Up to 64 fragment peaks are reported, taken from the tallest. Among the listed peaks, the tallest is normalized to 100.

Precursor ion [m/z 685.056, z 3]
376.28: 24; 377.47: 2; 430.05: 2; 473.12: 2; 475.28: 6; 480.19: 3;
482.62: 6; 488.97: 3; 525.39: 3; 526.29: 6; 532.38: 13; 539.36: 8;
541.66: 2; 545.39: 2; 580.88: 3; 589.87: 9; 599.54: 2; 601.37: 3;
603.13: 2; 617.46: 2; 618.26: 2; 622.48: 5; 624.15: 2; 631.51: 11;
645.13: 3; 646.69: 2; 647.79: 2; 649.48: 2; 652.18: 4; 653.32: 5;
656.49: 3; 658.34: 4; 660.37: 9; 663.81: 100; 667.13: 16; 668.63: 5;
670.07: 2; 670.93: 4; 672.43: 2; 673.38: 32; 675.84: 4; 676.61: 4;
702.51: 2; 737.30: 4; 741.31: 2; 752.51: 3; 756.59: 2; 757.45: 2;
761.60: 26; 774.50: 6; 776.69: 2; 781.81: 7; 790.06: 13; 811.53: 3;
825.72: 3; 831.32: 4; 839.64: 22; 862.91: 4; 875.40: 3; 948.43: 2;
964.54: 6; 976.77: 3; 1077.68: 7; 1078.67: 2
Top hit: [+229.1629]-FC[+57.0215]SLGK[+42.0106]ITTNQGVK[+229.1629] - 0.99
Modifications: a TMT 6/10/11-plex tag on the N-terminus, carbamidomethylation on C2, acetylation on K6 and a TMT 6/10/11-plex tag on K14
Calculated mass: 2052.1443 Da
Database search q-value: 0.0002
Organism: Homo sapiens
Observed mass: 2052.146 Da
Order not fixed by the main ion series: F1-L4, G5-K6
Fragment assignments: y(1) at 376.28; y(1) 13C at 377.47; y(2) at 475.28; y(7)++ at 488.97; y(3) at 532.38; b(7)++ at 539.36; y(8)++ at 545.39; b(8)++ at 589.87; b(9)-H2O++ at 631.51; y(4) at 660.37; b(4) at 737.30; b(11)++ at 761.60; y(5) at 774.50; b(12)++ at 790.06; b(13)++ at 839.64; b(6) at 964.54; b(7) at 1077.68; b(7) 13C at 1078.67

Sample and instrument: This sample is of Homo sapiens origin. Recorded for this sample: material: cells; health: high grade serous ovarian cancer; extract: acetyl-lysine peptide enrichment (acetylome); multiplexed conditions: cell line pairs (platinum-sensitive and resistant), carboplatin 8 h, 24 h or vehicle, plus bridge channel. Proteolysis: trypsin. Instrument used: Orbitrap Fusion. Fragmentation used: CID. Fragment tolerance: 0.5 m/z.